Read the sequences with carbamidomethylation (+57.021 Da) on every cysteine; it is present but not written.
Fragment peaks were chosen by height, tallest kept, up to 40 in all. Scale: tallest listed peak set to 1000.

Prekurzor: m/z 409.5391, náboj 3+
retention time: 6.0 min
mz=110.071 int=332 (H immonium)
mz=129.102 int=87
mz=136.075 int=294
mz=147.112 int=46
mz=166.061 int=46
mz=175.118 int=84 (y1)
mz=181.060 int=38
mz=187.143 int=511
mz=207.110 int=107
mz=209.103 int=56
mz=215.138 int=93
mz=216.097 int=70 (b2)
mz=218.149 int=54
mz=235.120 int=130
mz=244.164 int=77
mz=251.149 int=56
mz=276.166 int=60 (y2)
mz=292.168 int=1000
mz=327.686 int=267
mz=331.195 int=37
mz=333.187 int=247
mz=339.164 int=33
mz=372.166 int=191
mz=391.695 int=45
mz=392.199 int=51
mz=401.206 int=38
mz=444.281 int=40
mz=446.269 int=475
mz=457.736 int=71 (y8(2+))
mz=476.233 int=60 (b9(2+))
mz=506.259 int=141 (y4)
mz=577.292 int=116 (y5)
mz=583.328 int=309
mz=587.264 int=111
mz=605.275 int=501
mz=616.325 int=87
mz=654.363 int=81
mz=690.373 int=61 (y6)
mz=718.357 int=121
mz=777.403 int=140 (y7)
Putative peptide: SQPHSLATETR - 99%
Calculated mass: 1225.6051 Da
Mass error: -7.8 ppm
Organism: Homo sapiens

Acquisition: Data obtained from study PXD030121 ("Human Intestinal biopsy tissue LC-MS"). Organism(s): Homo sapiens. Conditions of this sample: material: colon biopsy tissue; clinical group: severe ulcerative colitis; treatment: none (no infliximab history). enzyme=trypsin. The peptide ions were fragmented by HCD; the mass spectrometer was Orbitrap Exploris 480.